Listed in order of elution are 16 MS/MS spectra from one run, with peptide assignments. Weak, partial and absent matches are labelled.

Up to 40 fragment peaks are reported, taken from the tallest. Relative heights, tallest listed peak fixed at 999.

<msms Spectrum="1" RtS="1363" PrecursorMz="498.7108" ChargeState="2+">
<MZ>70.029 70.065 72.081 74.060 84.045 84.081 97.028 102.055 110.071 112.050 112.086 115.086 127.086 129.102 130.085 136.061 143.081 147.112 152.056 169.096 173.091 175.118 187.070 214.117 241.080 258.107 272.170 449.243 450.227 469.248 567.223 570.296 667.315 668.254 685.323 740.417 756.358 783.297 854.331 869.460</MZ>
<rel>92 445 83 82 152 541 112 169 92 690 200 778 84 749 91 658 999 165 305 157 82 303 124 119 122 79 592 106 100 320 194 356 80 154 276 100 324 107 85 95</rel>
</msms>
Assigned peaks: Imm-P at 70.065; Imm-T at 74.060; Imm-R-17 at 112.086; a2 at 115.086; b2 at 143.081; y1 at 175.118; int AD at 187.070; b3 at 214.117; int AAD at 258.107; y2 at 272.170; y5-98 at 469.248; y5 at 567.223; y6-98 at 570.296; y7-98 at 685.323; y8-98 at 756.358; y7 at 783.297; y8 at 854.331
Candidate: AAADTGAS[Phospho]PR
Estimated confidence: 99%
Share of listed intensity explained: 52%
From protein: peptidylprolyl isomerase (Fkbp15, A0A8I6A7U0)
Taxon: Rattus norvegicus
Residues whose order the peaks leave open: D4-T5, G6-S8

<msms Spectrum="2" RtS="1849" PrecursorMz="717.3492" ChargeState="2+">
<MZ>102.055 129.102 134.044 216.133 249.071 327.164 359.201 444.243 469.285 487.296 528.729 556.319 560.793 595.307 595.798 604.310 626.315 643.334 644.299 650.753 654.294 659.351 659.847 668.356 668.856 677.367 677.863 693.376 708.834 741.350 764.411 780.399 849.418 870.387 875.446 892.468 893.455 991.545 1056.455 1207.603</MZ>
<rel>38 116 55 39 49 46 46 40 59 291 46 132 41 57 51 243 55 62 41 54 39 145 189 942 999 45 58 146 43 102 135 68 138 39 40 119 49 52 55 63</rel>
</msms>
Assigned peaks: Imm-E at 102.055; y1-18 at 129.102; b2 at 216.133; b3-18 at 327.164; b4 at 444.243; y4-18 at 469.285; y4 at 487.296; y5-98 at 556.319; y10-98(2+) at 560.793; b11-98(2+) at 595.307; y11-98(2+) at 604.310; b6-17 at 626.315; b6 at 643.334; b11(2+) at 644.299; y5 at 654.294; precursor-98(2+) at 668.356; precursor-98(2+) M+1 at 668.856; y6-98 at 693.376; precursor-17(2+) at 708.834; y7-98 at 764.411; b7 at 780.399; b8-98 at 849.418; y8-98 at 892.468; y9-98 at 991.545; y11-98 at 1207.603
Candidate: KSEVQAHS[Phospho]PSRK
Estimated confidence: 95%
Share of listed intensity explained: 80%
From protein: Microtubule-associated protein (Map2, A0A8I6GHK9)
Taxon: Rattus norvegicus
Residues whose order the peaks leave open: K1-S2, E3-V4, Q5-A6, P9-R11

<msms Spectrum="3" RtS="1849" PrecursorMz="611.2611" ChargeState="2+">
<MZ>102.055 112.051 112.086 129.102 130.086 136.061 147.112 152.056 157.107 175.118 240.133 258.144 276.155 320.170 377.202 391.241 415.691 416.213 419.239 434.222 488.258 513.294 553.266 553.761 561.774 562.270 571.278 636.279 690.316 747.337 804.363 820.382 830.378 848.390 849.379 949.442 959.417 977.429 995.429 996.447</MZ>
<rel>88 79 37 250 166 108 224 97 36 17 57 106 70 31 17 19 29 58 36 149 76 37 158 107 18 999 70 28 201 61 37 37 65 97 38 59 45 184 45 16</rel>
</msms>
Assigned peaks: Imm-E at 102.055; Imm-R-17 at 112.086; y1-18 at 129.102; y1-17 at 130.086; y1 at 147.112; y2-18 at 258.144; y2 at 276.155; b2 at 320.170; y3 at 377.202; a3 at 391.241; y4-18 at 416.213; b3 at 419.239; y4 at 434.222; b4-98 at 488.258; precursor-98(2+) at 562.270; y6 at 636.279; b6-98 at 690.316; b7-98 at 747.337; y8-98 at 804.363; b8-98 at 848.390; b9-98 at 977.429
Candidate: RYVS[Phospho]SDGTEK
Estimated confidence: 98%
Share of listed intensity explained: 72%
Residues whose order the peaks leave open: R1-Y2, S5-D6

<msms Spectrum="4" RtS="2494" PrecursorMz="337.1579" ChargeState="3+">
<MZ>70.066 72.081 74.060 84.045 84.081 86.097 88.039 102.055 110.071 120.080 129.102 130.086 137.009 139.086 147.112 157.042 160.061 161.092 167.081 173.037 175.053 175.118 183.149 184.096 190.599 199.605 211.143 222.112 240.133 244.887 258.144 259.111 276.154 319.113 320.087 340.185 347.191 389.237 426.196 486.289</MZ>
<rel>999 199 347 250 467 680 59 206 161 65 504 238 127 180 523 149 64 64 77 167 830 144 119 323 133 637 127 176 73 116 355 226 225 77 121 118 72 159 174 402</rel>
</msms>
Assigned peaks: Imm-P at 70.066; y1(2+) at 74.060; Imm-E-18 at 84.045; Imm-K-17 at 84.081; Imm-L/I at 86.097; Imm-E at 102.055; y1-18 at 129.102; y1-17 at 130.086; y1 at 147.112; a2 at 161.092; int PL-28 at 183.149; int PL at 211.143; y2-18 at 258.144; y2 at 276.154; int PLE at 340.185; y3 at 389.237; b5-98 at 426.196; y4 at 486.289
Candidate: TSAS[Phospho]PPLEK
Estimated confidence: 70%
Not ruled out: TS[Phospho]ASPPLEK, probability 25%

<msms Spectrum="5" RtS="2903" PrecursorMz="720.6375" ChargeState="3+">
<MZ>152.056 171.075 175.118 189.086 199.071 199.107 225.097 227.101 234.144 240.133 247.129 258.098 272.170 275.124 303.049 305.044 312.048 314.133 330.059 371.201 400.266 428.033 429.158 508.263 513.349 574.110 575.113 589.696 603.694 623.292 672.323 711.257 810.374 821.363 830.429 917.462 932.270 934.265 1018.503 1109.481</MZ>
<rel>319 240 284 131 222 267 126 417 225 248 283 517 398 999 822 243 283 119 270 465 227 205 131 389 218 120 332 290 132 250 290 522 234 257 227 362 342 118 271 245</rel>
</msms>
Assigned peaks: y1 at 175.118; a2 at 189.086; b2-18 at 199.071; y2 at 272.170; b3 at 314.133; y3 at 400.266; y4 at 513.349; y16-98(2+) at 810.374; y7 at 830.429; y8 at 917.462; y9 at 1018.503
Candidate: ESPES[Phospho]DTGSATTSSDDIKPR
Estimated confidence: 35%
Not ruled out: ESPESDTGS[Phospho]ATTSSDDIKPR, probability 25%; ESPESDT[Phospho]GSATTSSDDIKPR, probability 15%; ESPESDTGSAT[Phospho]TSSDDIKPR, probability 10%

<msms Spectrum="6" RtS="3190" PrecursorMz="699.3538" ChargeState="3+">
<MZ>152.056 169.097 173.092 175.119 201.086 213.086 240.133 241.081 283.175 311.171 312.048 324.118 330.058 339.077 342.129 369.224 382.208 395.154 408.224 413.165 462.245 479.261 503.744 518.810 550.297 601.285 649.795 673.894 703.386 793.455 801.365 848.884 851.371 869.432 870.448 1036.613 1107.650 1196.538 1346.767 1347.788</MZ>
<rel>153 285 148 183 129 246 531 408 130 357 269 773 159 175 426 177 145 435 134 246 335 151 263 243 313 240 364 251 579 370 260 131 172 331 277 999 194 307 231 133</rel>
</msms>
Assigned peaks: int APA at 240.133; b2-98 at 241.081; int APAA at 311.171; b3-98 at 342.129; int PAAPA at 408.224; b4-98 at 413.165; int PAAPAA at 479.261; y10(2+) at 518.810; y14(2+) at 673.894; y17(2+) at 793.455; y10 at 1036.613; y11 at 1107.650; y14 at 1346.767
Candidate: [Acetyl]-S[Phospho]ETAPAAPAAAPPAEKAPAKK
Estimated confidence: 80%
Not ruled out: [Acetyl]-SET[Phospho]APAAPAAAPPAEKAPAKK, probability 10%
From protein: H1.2 linker histone, cluster member (H1f2, A0A0G2K654)
Taxon: Rattus norvegicus

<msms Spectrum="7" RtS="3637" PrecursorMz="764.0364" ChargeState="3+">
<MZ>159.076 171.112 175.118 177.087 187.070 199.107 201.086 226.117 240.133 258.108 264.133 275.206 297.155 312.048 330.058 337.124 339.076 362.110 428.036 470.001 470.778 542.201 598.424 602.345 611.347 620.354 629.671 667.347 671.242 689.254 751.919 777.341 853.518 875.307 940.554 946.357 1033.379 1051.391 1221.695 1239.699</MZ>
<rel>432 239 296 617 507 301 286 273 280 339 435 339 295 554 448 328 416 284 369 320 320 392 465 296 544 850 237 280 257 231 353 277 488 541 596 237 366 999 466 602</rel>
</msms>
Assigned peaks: y2-18 at 159.076; int PT-28 at 171.112; y2 at 177.087; int EG at 187.070; int PT at 199.107; int EA at 201.086; int GEA at 258.108; int PPS[Phospho] at 362.110; b9(2+) at 470.778; b12-18(2+) at 611.347; b12(2+) at 620.354; int PPS[Phospho]PTE at 689.254; b15-98(2+) at 751.919; b8 at 853.518; b9 at 940.554; y10-18 at 1033.379; y10 at 1051.391; b12-18 at 1221.695; b12 at 1239.699
Candidate: ITRKPASVSPTTPPS[Phospho]PTEGEAS
Estimated confidence: 60%

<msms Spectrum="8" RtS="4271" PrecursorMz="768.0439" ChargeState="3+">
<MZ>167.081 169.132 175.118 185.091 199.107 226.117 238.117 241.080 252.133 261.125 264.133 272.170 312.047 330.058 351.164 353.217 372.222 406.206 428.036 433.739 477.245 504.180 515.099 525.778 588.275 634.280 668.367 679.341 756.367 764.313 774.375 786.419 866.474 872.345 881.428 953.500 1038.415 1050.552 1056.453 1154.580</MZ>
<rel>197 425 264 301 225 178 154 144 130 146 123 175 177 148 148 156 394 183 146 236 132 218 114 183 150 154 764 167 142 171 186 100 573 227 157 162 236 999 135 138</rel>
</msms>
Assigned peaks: int PS-18 at 167.081; int PS at 185.091; a2 at 199.107; int QP at 226.117; b4-18 at 351.164; y3 at 372.222; y8(2+) at 433.739; y9(2+) at 477.245; int PAS[Phospho]PA at 504.180; y10(2+) at 525.778; y6 at 668.367; b9-98 at 774.375; y8 at 866.474; b9 at 872.345; y9 at 953.500; b11-18 at 1038.415; y10 at 1050.552; b11 at 1056.453; b13-98 at 1154.580
Candidate: EPAAPAS[Phospho]PAPSPVPSPTPAQPQK
Estimated confidence: 70%
Not ruled out: EPAAPASPAPS[Phospho]PVPSPTPAQPQK, probability 15%
From protein: MAP7 domain-containing protein 1 (Map7d1, A0A8I5ZM56)
Taxon: Rattus norvegicus

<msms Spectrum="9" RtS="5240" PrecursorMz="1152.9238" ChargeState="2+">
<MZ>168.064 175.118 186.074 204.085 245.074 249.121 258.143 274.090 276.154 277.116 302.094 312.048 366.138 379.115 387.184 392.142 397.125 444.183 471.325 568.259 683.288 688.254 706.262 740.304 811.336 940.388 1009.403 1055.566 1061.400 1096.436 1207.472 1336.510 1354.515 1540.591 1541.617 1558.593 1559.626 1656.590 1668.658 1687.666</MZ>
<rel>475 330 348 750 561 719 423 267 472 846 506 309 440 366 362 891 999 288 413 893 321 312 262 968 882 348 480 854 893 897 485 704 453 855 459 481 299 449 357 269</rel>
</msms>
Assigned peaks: int ED at 245.074; a2 at 249.121; y2-18 at 258.143; y2 at 276.154; b2 at 277.116; int DEG at 302.094; y3-18 at 387.184; b3 at 392.142; y4 at 568.259; y5 at 683.288; b7-18 at 688.254; b7 at 706.262; y6 at 740.304; y7 at 811.336; y8 at 940.388; y9-98 at 1009.403; y10-98 at 1096.436; y12-98 at 1354.515; y14-98 at 1558.593; y14 at 1656.590
Candidate: FEDEGAGFEESS[Phospho]EAGDYEEK
Estimated confidence: 70%
Not ruled out: FEDEGAGFEES[Phospho]SEAGDYEEK, probability 25%
From protein: Microtubule-associated protein 1B (Map1b, P15205)
Taxon: Rattus norvegicus

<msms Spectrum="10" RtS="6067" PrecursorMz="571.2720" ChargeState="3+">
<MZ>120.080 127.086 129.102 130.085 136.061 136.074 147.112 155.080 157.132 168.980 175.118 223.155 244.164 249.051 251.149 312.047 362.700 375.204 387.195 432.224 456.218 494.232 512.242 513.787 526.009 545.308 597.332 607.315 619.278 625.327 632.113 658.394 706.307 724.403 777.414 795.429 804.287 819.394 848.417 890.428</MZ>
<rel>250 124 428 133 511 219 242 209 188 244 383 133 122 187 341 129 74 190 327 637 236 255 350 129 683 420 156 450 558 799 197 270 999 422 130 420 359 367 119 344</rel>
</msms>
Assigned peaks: Imm-Y at 136.074; y1 at 175.118; a2 at 223.155; b2 at 251.149; b7(2+) at 362.700; y3 at 387.195; y4-98 at 456.218; b5-18 at 494.232; b5 at 512.242; a6 at 597.332; b6-18 at 607.315; y5-98 at 619.278; b6 at 625.327; y6-98 at 706.307; b8-18 at 777.414; b8 at 795.429; y6 at 804.287; y7-98 at 819.394; y8-98 at 890.428
Candidate: HLSSSIVAISYS[Phospho]PDR
Estimated confidence: 99%
Share of listed intensity explained: 54%
From protein: MAP7 domain-containing protein 2 (Map7d2, D4A4L4)
Taxon: Rattus norvegicus
Residues whose order the peaks leave open: H1-L2, S10-S12, P13-D14

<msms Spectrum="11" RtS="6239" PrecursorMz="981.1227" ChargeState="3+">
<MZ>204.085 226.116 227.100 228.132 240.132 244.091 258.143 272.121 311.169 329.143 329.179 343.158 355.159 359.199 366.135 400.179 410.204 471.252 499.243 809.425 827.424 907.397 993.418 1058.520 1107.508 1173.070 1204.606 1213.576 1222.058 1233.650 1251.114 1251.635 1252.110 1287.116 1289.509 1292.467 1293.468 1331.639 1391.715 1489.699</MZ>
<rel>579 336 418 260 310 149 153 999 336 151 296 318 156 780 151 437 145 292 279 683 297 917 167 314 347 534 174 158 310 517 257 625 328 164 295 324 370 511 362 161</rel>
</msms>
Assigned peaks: int QP at 226.116; int VQ at 228.132; int GVT-18 at 240.132; int DQ at 244.091; int GVT at 258.143; b3 at 272.121; int AEAG at 329.143; int AGVT at 329.179; b4 at 343.158; y3 at 359.199; b5 at 400.179; a6 at 471.252; b6 at 499.243; y8-98 at 809.425; y8 at 907.397; y22-98(2+) at 1173.070; y22(2+) at 1222.058; y12-98 at 1233.650; y24-98(2+) at 1251.114; y12 at 1331.639; y14-98 at 1391.715; y14 at 1489.699
Candidate: AAEAGVTEDQYGFLGTPAKQPGVQS[Phospho]PSR
Estimated confidence: 90%
Share of listed intensity explained: 63%
From protein: Microtubule-associated protein 1B (Map1b, P15205)
Taxon: Rattus norvegicus
Residues whose order the peaks leave open: A1-E3, T7-L14, G15-T16, P17-Q20, P21-S25, P26-R28

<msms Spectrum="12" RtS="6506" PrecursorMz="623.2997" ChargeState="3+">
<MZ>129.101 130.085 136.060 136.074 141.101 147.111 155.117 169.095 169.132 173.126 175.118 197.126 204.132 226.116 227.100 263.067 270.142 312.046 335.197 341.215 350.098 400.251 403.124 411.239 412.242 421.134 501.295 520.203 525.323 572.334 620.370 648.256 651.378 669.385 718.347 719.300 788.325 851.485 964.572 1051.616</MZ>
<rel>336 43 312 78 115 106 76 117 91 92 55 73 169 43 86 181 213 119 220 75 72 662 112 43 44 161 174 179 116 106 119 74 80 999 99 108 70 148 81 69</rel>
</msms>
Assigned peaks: y1-18 at 129.101; y1-17 at 130.085; int PA-28 at 141.101; y1 at 147.111; int PA at 169.095; int PV-28 at 169.132; int PV at 197.126; y2 at 204.132; b2 at 263.067; int PAT at 270.142; y7(2+) at 335.197; b3 at 350.098; y4 at 400.251; b4-18 at 403.124; b4 at 421.134; y5 at 501.295; b5 at 520.203; y6 at 572.334; b6 at 648.256; y7-18 at 651.378; y7 at 669.385; b7 at 719.300; y9-98 at 851.485; y10-98 at 964.572
Candidate: M[Oxidation]DSAVQASLS[Phospho]LPATPVGK
Estimated confidence: 95%
Share of listed intensity explained: 76%
Residues whose order the peaks leave open: M1-D2, S8-L11, P15-V16

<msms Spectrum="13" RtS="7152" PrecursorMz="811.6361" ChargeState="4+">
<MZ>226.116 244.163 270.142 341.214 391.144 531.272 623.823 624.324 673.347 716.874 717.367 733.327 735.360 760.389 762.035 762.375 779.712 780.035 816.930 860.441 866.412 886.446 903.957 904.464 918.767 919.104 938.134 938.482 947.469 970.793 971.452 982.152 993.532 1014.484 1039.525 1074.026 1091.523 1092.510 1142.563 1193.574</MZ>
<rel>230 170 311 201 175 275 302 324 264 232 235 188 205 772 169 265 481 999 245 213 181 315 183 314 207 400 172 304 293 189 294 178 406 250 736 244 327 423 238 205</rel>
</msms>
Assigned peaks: b4 at 391.144; y13(2+) at 623.823; y13(2+) M+1 at 624.324; y15(2+) at 716.874; y16(2+) at 760.389; y17(2+) at 816.930; y18(2+) at 860.441; y19(2+) at 903.957; y19(2+) M+1 at 904.464; y28(3+) at 918.767; y28(3+) M+1 at 919.104; y20-18(2+) at 938.482; y20(2+) at 947.469; y30(3+) at 970.793; y31(3+) at 1014.484; y22(2+) at 1039.525; y23-98(2+) at 1074.026; y24-98(2+) at 1142.563
Candidate: MAMGVSALTHS[Phospho]PSSSSISSVSSVASSVGGRPSR
Estimated confidence: 85%
Share of listed intensity explained: 46%
Residues whose order the peaks leave open: M1-A2, S6-S11, P12-S13, S19-V20, S21-R33

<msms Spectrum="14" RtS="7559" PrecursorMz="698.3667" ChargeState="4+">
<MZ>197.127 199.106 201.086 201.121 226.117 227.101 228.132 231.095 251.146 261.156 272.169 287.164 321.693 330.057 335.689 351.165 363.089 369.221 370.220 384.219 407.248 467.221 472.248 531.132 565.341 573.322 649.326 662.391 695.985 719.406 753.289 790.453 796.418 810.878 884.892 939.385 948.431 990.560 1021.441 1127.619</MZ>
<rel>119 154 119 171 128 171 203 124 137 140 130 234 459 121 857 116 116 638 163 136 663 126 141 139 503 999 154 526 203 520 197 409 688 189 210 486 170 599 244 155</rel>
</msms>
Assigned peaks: int PV at 197.127; int SI at 201.121; int AGP at 226.117; int HL at 251.146; y2 at 272.169; b5-98(2+) at 287.164; b6-98(2+) at 335.689; y3 at 369.221; b7-98(2+) at 384.219; b3 at 407.248; y5 at 565.341; b5-98 at 573.322; y6 at 662.391; y7 at 719.406; y8 at 790.453; y10 at 990.560; y11 at 1127.619
Candidate: RHLPS[Phospho]PPLTQEVDLHSIAGPPVPPR
Estimated confidence: 98%
Share of listed intensity explained: 59%
Residues whose order the peaks leave open: R1-L3, P4-L14, S16-I17, P21-V22, P24-R25

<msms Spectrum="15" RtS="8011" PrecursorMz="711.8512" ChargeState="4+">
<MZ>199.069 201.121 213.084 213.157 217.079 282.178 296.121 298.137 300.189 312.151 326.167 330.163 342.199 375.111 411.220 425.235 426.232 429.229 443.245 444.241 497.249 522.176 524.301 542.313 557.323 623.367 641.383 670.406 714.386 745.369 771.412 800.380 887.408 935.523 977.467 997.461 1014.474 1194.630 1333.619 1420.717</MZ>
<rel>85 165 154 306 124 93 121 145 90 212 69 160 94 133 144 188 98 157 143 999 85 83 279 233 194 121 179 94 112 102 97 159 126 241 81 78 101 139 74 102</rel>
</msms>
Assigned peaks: int SE-18 at 199.069; int TV at 201.121; b2 at 213.157; int SE at 217.079; int LPA at 282.178; int PAE at 298.137; int TVV at 300.189; y3-17 at 330.163; b3 at 342.199; int LPAE at 411.220; b4-18 at 425.235; y4-18 at 426.232; int ETVV at 429.229; b4 at 443.245; y4 at 444.241; b5-18 at 524.301; b5 at 542.313; y5 at 557.323; b6-18 at 623.367; b6 at 641.383; y6 at 670.406; y14-98(2+) at 745.369; y9 at 935.523; y13 at 1420.717
Candidate: VIETVVISETGES[Phospho]PEC[Carbamidomethyl]VGAHLLPAEK
Estimated confidence: 98%
Share of listed intensity explained: 71%
From protein: A-kinase anchor protein 12 (Akap12, Q5QD51)
Taxon: Rattus norvegicus
Residues whose order the peaks leave open: V1-I2, I7-S13, P14-V17, G18-H20, P23-K26

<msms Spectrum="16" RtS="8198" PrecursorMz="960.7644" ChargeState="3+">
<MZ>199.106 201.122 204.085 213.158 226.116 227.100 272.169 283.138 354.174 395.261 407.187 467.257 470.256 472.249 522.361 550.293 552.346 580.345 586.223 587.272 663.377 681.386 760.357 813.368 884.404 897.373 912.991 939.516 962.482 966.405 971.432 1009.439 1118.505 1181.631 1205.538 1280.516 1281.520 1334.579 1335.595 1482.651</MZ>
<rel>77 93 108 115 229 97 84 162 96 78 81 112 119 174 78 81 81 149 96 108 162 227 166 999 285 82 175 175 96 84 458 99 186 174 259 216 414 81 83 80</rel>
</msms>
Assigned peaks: int TP at 199.106; b3 at 226.116; int PE at 227.100; y2 at 272.169; int GPQ at 283.138; b4 at 354.174; y7(2+) at 407.187; b5 at 467.257; y4 at 472.249; a6 at 552.346; b6 at 580.345; int PGQMGD at 586.223; y5 at 587.272; b7-18 at 663.377; b7 at 681.386; y7 at 813.368; y8 at 884.404; y9 at 971.432; y10 at 1118.505; y11 at 1205.538; y12 at 1334.579
Candidate: AGPQLLTPGQMGDS[Phospho]LESFSAPEDEAPR
Estimated confidence: 90%
Not ruled out: AGPQLLT[Phospho]PGQMGDSLESFSAPEDEAPR, probability 5%
Share of listed intensity explained: 63%
From protein: Phosphatase and actin regulator 2 (Phactr2, P62025)
Taxon: Rattus norvegicus
Residues whose order the peaks leave open: A1-P3, P8-L15, P21-E22, E24-A25, P26-R27

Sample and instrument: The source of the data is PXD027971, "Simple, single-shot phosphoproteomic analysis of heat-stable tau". Species listed for the study: Macaca mulatta and Rattus norvegicus. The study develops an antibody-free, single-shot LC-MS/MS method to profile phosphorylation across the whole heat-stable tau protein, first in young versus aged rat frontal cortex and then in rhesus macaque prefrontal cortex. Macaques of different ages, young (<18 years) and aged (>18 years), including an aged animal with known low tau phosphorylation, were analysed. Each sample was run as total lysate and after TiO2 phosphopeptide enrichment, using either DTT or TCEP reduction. Heat-stable (boiled, high salt, beta-mercaptoethanol) brain lysate; DTT or TCEP reduction, iodoacetamide alkylation, trypsin digestion, C18 desalting; total or TiO2-enriched phosphopeptides; nanoAcquity C18 140 min gradient, Q Exactive Plus, top-20 DDA HCD. Enzymatic digestion was performed using trypsin.